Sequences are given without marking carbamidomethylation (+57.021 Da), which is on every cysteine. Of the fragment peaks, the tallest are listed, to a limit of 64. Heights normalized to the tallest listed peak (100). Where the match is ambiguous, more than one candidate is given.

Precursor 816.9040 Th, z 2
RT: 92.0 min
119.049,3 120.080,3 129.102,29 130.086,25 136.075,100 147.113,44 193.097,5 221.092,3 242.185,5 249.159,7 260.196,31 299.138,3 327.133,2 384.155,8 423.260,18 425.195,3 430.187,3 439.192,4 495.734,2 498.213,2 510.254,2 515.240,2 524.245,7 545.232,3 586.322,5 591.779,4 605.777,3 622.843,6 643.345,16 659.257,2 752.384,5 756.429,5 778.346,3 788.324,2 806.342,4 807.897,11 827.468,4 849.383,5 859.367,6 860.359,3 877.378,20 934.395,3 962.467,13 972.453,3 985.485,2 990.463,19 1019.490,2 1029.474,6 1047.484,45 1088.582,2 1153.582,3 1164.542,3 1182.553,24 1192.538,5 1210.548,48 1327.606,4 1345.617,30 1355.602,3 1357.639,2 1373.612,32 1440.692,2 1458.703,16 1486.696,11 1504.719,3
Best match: ESGDRNFAIGYYLK
Confidence: very strong
Modifications: none
Theoretical neutral mass: 1631.7944 Da
Matched intensity: 94%
Backbone bonds with an ion: 10 of 13
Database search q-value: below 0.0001
Observed mass: 1631.793 Da
Peak labels: 120.08 is immonium F | 129.10 is y(1)-H2O | 130.09 is y(1)-NH3 | 136.08 is immonium Y | 147.11 is y(1) | 193.10 is int GY-CO | 221.09 is int GY | 242.19 is y(2)-H2O | 260.20 is y(2) | 299.14 is int YY-CO | 327.13 is int YY | 384.16 is int GYY | 423.26 is y(3) | 430.19 is b(8)-H2O(2+) | 439.19 is b(8)(2+) | 495.73 is b(9)(2+) | 515.24 is b(10)-H2O(2+) | 524.25 is b(10)(2+) | 545.23 is b(5) | 586.32 is y(4) | 605.78 is b(11)(2+) | 622.84 is y(10)(2+) | 643.35 is y(5) | 752.38 is y(13)(2+) | 756.43 is y(6) | 778.35 is a(7) | 788.32 is b(7)-H2O | 806.34 is b(7) | 807.90 is prec-H2O(2+) | 827.47 is y(7) | 849.38 is a(8) | 859.37 is b(8)-H2O | 860.36 is b(8)-NH3 | 877.38 is b(8) | 962.47 is a(9) | 972.45 is b(9)-H2O | 990.46 is b(9) | 1019.49 is a(10) | 1029.47 is b(10)-H2O | 1047.48 is b(10) | 1088.58 is y(9) | 1182.55 is a(11) | 1192.54 is b(11)-H2O | 1210.55 is b(11) | 1345.62 is a(12) | 1355.60 is b(12)-H2O | 1373.61 is b(12) | 1458.70 is a(13) | 1486.70 is b(13)

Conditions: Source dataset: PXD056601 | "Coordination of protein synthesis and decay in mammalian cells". The sample derives from Mus musculus. Digestion of the proteins employed trypsin. The mass spectrometer used was Orbitrap Exploris 480, with HCD as the fragmentation method.